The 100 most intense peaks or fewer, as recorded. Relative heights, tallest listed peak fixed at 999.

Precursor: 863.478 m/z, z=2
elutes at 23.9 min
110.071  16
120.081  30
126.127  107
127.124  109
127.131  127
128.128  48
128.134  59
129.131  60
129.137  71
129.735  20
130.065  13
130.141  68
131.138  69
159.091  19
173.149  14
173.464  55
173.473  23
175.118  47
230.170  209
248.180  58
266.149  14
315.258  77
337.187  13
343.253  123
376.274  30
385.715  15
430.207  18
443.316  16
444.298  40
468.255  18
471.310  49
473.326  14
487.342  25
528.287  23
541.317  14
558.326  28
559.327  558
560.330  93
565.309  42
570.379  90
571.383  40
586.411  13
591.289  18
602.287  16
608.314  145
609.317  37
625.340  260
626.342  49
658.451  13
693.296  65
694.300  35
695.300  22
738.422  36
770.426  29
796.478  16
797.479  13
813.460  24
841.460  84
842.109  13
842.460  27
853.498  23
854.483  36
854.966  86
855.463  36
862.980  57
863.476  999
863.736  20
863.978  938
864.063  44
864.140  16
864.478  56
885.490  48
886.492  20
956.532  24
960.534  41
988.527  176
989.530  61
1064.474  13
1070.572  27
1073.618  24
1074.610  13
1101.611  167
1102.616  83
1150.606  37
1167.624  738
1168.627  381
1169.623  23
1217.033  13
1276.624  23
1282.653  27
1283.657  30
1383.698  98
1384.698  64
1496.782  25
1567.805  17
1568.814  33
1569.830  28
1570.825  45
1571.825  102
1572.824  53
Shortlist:
#1 [TMT6plex]-ITDPNAFIPPAANR (very strong)
Modified residues: a TMT 6/10/11-plex tag on the N-terminus
Formula: C75[13C]4H125N20[15N]O22
Theoretical neutral mass: 1724.9413 Da
Protein match: RRM domain-containing protein (CTHT_0071590, G0SFP4)
Measured neutral mass: 1724.941 Da
Order not fixed by the main ion series: P10-N13
Annotation:
mz,ion
863.476,precursor^2
863.978,precursor^2 M+1
1167.624,y11
559.327,b3
1168.627,y11 M+1
625.340,y6
230.170,intact tag
988.527,b7
1101.611,b8
608.314,y6-17
127.131,reporter
343.253,b1
127.124,reporter
126.127,reporter
1383.698,y13
560.330,b3 M+1
854.966,precursor-17^2
841.460,b6
1102.616,b8 M+1
315.258,a1
129.137,reporter
131.138,reporter
130.141,reporter
1384.698,y13 M+1
989.530,b7 M+1
129.131,reporter
128.134,reporter
864.478,precursor^2 M+2
626.342,y6 M+1
128.128,reporter
885.490,y8
175.118,y1
960.534,a7
444.298,b2
1150.606,y11-17
609.317,y6-17 M+1
738.422,y7
855.463,precursor-17^2 M+1
120.081,imm. F
1283.657,y12 M+1
770.426,b5
842.460,b6 M+1
1282.653,y12
1070.572,y10
956.532,y9
1073.618,a8
813.460,a6
1169.623,y11 M+2
528.287,y5
886.492,y8 M+1
430.207,internal-PNAF
541.317,b3-18
266.149,internal-PPA
337.187,internal-PPAA

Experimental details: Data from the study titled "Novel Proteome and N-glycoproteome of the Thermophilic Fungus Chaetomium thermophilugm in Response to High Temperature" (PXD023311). Derived from Thermochaetoides thermophila. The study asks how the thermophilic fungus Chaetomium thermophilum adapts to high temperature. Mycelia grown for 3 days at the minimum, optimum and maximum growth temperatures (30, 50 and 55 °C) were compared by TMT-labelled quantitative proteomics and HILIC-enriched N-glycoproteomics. Proteolysis: trypsin. Acquisition: HCD on Q Exactive Plus.